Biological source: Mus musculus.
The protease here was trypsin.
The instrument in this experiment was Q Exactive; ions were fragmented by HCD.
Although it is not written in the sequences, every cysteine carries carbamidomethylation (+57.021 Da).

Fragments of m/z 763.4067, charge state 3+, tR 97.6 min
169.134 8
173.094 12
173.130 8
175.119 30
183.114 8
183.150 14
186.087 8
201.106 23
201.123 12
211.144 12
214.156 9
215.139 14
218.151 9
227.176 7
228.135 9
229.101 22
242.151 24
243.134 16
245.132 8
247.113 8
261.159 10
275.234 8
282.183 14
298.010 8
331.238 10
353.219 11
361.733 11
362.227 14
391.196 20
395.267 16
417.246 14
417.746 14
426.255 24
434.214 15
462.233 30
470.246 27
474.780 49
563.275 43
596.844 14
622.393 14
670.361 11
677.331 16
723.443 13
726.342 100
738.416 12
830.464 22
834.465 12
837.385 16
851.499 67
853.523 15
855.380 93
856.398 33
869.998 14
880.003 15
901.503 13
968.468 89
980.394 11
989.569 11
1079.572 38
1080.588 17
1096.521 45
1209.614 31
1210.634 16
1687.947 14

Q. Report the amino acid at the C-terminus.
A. Arginine, symbol R.

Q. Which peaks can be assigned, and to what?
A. {"175.119": "y1", "391.196": "y3", "462.233": "y4", "563.275": "y5", "726.342": "y6", "855.380": "y7", "968.468": "y8", "1096.521": "y9", "1209.614": "y10", "211.144": "b2", "282.183": "b3", "395.267": "b4", "622.393": "b6", "723.443": "b7", "851.499": "b8", "1079.572": "b10", "837.385": "y7-H2O", "834.465": "b8-NH3", "183.150": "a2", "173.094": "internal TA", "201.106": "internal PM-CO", "214.156": "internal LQ-CO", "215.139": "internal LE-CO", "227.176": "internal LL", "228.135": "internal LN", "229.101": "internal PM", "242.151": "internal LQ", "243.134": "internal LE", "245.132": "internal ML", "470.246": "internal QPML"}

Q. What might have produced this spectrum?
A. IPALLNTQPMLQLEYTATDR
Estimated confidence: very high

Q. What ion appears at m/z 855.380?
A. Peak at m/z 855.380, assigned y7: the last 7 residues (EYTATDR), charge 1+.

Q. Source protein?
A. Fatty acid synthase (Fasn, P19096), residues 1251 to 1270.

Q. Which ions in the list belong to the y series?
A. y1, y3, y4, y5, y6, y7, y8, y9 and y10.